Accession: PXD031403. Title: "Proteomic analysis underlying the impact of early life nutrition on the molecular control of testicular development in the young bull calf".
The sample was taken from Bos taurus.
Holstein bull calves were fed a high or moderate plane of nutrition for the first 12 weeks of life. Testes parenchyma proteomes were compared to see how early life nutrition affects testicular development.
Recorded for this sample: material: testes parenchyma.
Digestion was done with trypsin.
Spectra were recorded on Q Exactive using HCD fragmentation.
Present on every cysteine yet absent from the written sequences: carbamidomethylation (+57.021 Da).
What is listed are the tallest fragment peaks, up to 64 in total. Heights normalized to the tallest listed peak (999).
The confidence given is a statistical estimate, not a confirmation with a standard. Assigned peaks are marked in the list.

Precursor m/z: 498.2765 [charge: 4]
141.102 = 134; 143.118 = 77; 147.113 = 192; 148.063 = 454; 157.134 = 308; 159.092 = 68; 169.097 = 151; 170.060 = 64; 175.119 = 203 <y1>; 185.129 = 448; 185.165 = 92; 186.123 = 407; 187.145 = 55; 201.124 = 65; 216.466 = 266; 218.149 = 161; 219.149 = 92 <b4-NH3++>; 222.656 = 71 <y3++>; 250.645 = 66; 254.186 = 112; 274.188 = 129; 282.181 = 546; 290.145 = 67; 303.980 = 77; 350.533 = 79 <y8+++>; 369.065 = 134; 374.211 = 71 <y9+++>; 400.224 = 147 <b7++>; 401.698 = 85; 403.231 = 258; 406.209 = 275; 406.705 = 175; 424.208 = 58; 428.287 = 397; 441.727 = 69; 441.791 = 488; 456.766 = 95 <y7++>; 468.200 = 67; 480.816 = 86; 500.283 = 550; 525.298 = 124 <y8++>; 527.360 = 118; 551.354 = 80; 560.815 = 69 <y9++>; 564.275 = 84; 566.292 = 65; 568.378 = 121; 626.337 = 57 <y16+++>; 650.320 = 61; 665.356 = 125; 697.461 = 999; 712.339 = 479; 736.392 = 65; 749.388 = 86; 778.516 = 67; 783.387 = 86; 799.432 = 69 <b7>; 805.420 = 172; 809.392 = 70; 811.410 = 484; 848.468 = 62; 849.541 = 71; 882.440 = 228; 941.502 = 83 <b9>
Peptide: ILRAEESAAHLPEEIRR (highly likely)
Mods: none
Formula: C85H144N28O27
Explained intensity: 10%
Bonds covered: 7 of 16
Protein: Cytoskeleton associated protein 4 (CKAP4, F1ME65)
Residues: 346-362
Protein's organism: Bos taurus
Measured neutral mass: 1989.077 Da